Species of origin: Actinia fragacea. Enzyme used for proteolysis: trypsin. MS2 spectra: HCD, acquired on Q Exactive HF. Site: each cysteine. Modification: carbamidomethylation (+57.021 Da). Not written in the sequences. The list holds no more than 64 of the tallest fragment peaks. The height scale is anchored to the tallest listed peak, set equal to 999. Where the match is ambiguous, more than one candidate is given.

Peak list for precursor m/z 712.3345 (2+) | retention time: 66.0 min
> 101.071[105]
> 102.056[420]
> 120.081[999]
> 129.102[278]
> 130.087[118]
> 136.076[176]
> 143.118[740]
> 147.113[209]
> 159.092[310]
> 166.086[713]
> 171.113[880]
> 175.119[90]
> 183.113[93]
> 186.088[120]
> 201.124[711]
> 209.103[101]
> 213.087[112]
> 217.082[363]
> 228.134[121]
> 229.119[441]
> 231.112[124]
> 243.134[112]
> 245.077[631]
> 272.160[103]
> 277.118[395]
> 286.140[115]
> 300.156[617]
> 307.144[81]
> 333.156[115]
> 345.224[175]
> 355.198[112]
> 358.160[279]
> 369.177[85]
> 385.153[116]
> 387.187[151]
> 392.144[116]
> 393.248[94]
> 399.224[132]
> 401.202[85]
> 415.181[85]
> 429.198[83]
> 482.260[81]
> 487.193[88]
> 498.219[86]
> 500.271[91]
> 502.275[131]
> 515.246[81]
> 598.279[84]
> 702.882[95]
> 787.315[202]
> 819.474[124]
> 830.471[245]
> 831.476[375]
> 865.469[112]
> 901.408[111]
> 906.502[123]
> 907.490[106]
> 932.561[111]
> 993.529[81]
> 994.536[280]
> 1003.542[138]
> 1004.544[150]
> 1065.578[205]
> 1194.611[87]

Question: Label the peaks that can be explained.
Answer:
* 166.086 = y1 +F
* 171.113 = b2 +GL
* 300.156 = b3 +E
* 399.224 = b4 +V
* 500.271 = b5 +T
* 277.118 = y2-H2O
* 392.144 = y3-H2O
* 482.260 = b5-H2O
* 143.118 = a2
* 272.160 = a3
* 286.140 = internal-GID
* 358.160 = internal-IDE
* 387.187 = internal-TGID
* 415.181 = internal-GIDE
* 101.071 = immonium Q
* 102.056 = immonium E
* 120.081 = immonium F

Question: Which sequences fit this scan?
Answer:
1) GLEVTDQTGIDEF 0.99

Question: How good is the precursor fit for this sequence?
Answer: Using the theoretical m/z of 712.3330, one obtains an error of +2.1 ppm.

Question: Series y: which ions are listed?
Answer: y1.